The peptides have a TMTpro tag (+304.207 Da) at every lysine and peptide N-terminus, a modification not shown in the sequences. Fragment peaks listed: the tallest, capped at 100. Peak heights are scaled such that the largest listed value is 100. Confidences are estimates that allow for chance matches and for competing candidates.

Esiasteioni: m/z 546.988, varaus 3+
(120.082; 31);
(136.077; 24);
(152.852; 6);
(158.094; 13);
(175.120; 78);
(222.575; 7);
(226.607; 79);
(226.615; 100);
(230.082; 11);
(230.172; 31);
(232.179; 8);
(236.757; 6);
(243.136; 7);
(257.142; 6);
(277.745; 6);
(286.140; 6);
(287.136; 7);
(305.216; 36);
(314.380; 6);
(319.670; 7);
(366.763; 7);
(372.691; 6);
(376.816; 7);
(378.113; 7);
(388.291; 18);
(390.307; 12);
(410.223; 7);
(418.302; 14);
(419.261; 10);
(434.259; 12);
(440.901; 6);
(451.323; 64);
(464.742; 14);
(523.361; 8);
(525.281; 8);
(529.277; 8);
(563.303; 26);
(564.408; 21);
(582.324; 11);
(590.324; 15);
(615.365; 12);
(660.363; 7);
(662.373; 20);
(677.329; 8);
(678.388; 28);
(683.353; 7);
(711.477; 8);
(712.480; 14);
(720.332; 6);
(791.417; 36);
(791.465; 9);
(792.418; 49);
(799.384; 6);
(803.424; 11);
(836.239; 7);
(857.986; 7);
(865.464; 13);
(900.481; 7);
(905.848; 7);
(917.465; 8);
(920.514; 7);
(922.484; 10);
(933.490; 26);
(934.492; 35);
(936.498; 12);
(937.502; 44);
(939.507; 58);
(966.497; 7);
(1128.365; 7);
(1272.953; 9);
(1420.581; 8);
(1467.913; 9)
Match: EEVEHFLK
Confidence: confident
Mods: only the fixed ones
Formula: C63[13C]14H121N13[15N]4O21
Theoretical neutral mass: 1637.9274 Da
Explained intensity: 21%
Bond coverage: 7 of 7
Source protein: Apoptosis-resistant E3 ubiquitin protein ligase 1 (Arel1, Q8CHG5)
Species: Mus musculus
Order not fixed by the main ion series: none
Matched peaks: 451.32 (y1), 564.41 (y2), 711.48 (y3), 434.26 (b1), 563.30 (b2), 662.37 (b3), 791.42 (b4), 464.74 (b5^2), 120.08 (immonium F), 305.22 (whole tag)

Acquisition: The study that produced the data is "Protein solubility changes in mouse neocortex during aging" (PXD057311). In terms of species, the sample is from Mus musculus. Conditions of this sample: run type: fraction series; material: neocortex; fraction: basic pH fraction 64. Proteolysis was carried out with trypsin. The instrument was Orbitrap Exploris 480, and the fragmentation method was HCD.